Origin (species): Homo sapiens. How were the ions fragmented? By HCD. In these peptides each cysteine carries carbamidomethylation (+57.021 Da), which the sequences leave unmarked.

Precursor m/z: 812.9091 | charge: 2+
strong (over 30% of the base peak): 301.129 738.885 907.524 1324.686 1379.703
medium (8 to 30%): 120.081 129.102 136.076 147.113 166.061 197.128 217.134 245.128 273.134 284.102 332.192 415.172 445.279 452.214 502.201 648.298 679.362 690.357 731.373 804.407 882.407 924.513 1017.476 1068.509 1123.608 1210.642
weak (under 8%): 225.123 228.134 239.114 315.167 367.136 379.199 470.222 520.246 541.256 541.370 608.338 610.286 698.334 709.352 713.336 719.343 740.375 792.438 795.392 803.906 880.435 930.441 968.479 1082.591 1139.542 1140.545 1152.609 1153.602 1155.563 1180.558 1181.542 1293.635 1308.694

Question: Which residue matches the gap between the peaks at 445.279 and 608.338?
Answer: The peaks are 163.059 apart, matching tyrosine (Y) with residue mass 163.063.

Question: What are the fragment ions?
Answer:
129.102: y1-H2O
136.076: immonium Y
147.113: y1
228.134: int. IN
273.134: a2
301.129: b2
315.167: y3-NH3
332.192: y3
415.172: b3
445.279: y4
502.201: b4
608.338: y5
731.373: y13^2+
803.906: p-H2O^2+
804.407: p-NH3^2+
1017.476: b9
1123.608: y10
1210.642: y11
1293.635: b11
1324.686: y12

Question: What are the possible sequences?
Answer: YHNSPAYLAYINAK
Est. probability: 0.99
Runners-up: -

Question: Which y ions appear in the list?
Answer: y1, y3, y4, y5, y10, y11, y12 and y13.